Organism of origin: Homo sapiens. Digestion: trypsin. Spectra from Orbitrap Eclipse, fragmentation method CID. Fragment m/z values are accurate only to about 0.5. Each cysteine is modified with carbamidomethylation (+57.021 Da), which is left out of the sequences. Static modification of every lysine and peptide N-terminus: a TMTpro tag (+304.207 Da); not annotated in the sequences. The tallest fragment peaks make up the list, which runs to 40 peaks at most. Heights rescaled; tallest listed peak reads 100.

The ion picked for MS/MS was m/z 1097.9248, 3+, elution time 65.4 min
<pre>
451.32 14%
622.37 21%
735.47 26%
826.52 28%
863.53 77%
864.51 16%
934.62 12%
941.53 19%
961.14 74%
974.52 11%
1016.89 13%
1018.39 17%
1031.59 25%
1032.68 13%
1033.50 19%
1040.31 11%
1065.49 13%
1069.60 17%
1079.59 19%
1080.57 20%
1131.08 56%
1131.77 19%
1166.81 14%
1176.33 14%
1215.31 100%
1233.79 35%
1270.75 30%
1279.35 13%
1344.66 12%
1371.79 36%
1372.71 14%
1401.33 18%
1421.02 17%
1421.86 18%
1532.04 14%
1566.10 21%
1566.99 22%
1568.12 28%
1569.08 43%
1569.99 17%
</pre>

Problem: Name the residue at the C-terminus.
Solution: Lysine, i.e. K.

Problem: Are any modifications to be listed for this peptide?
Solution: No.

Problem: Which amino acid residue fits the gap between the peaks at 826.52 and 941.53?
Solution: Gap: 115.01 | Match: aspartate (D) | Residue mass: 115.03

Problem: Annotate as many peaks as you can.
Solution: 451.32 y1 | 826.52 y4 | 941.53 y5 | 1344.66 y9 | 961.14 y12(2+) | 1131.08 y15(2+) | 1166.81 y16(2+) | 1215.31 y17(2+) | 1279.35 y18(2+) | 1401.33 y20(2+) | 934.62 y20(3+) | 622.37 b3 | 735.47 b4 | 863.53 b5 | 1031.59 b7 | 974.52 b13(2+) | 1176.33 b17(2+) | 1233.79 b18(2+) | 1079.59 y7-H2O | 1080.57 y7-NH3 | 1018.39 b14(2+) or y13(2+) | 1371.79 b10 or b20(2+) | 864.51 b5 M+1 | 1032.68 b7 M+1

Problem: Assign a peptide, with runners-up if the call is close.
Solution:
#1 SVMLQPAPQDSGKSCGVDFEVK: very high

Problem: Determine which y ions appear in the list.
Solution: y1, y4, y5, y9, y12, y15, y16, y17, y18 and y20.